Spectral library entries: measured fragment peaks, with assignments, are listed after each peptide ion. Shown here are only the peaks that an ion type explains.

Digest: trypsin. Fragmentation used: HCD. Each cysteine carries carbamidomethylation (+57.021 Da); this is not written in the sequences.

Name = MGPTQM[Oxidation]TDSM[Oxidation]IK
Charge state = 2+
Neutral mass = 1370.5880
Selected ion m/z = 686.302
m/z	RelativeIntensity	Annotation
147.112	70	y1
260.196	19	y2
286.121	20	b3
430.262	25	y4-CH4SO
494.267	29	y4
560.270	72	y10-CH4SO^2+
583.270	22	y10-H2O^2+
592.264	100	y10^2+
620.781	28	y11^2+
646.343	27	y6-CH4SO
710.342	89	y6
793.378	80	y7-CH4SO
857.375	25	y7
921.430	26	y8-CH4SO
985.419	23	y8
1022.475	30	y9-CH4SO
1086.481	26	y9
Confidence in the match: 0.99

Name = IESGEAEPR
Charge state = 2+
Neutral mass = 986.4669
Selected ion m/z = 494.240
m/z	RelativeIntensity	Annotation
175.119	4	y1
215.138	42	a2
243.133	23	b2
255.144	7	y2-NH3
272.172	38	y2
274.102	4	int ESG
472.248	22	y4
658.317	15	y6
745.348	100	y7
856.378	6	y8-H2O
874.386	31	y8
Confidence in the match: 0.99